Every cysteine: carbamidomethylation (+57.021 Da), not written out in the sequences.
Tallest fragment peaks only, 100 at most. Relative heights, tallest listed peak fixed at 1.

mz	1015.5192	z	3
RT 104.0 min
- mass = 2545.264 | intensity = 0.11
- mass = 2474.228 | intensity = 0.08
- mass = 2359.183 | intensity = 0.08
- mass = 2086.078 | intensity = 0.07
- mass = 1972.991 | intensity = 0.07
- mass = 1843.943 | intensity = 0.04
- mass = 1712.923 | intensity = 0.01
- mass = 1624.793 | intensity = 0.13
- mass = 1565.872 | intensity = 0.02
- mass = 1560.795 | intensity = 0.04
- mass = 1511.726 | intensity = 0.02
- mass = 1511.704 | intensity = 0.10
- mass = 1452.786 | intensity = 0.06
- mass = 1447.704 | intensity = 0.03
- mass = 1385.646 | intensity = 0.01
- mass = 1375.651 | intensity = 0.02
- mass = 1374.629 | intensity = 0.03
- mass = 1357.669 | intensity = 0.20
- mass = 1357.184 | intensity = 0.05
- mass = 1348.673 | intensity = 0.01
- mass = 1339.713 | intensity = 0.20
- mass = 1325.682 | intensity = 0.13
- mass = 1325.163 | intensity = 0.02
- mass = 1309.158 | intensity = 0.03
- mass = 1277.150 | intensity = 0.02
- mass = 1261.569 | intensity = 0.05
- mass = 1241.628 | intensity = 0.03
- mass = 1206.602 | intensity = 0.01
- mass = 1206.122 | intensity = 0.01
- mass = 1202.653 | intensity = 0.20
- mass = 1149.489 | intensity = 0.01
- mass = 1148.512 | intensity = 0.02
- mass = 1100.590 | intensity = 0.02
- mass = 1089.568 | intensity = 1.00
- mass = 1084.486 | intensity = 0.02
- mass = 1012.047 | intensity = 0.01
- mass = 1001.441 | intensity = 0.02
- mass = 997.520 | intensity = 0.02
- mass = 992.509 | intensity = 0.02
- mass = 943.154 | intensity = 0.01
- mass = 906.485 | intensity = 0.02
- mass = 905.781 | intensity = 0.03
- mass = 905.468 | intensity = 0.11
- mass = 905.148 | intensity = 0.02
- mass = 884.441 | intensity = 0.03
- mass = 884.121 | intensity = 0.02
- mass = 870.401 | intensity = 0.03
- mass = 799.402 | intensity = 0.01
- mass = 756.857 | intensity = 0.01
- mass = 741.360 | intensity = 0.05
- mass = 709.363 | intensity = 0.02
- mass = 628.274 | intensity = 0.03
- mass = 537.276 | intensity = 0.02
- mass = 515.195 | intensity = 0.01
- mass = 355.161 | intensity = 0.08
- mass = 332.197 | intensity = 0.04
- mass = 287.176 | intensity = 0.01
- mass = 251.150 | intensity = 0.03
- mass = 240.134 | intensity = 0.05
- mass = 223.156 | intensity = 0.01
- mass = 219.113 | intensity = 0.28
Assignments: y4 (537.28), y6 +TA (709.36), y8 +PV (905.47), y9 +S (992.51), y10 +P (1089.57), y11 +L (1202.65), y12 +H (1339.71), y13 +L (1452.79), y14 +I (1565.87), y15 +M[+15.9949] (1712.92), y16 +M (1843.94), y17 +E (1972.99), y18 +L (2086.08), y20 +CL (2359.18), y21 +D (2474.23), y22 +A (2545.26), y24^2 +PA (1357.18), b2 +AF (219.11), b3 +L (332.20), y24-17^2 (1348.67), internal LH-28 (223.16), internal PAA (240.13), internal LH (251.15), internal PAAD (355.16), internal PAADC (515.20), internal PAADCL (628.27)
Proposed sequence: AFLPAADCLLEMM[+15.9949]ILHLPSPVTAQAYR
Match confidence: 80%
Alternative assignments: AFLPAADCLLEM[+15.9949]MILHLPSPVTAQAYR (15%)
These differ only in where the modification sits.
Taxon: Sordaria macrospora
Measured neutral mass: 3043.536 Da

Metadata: The biological source of the sample is Sordaria macrospora. The sample: strain: R19027 (wild type); genotype: wild type; genome: PRJNA391581; material: mycelium; time: 7 days; medium: BMM liquid medium; method: trypsin digestion, pH 8. Digestion of the proteins employed trypsin.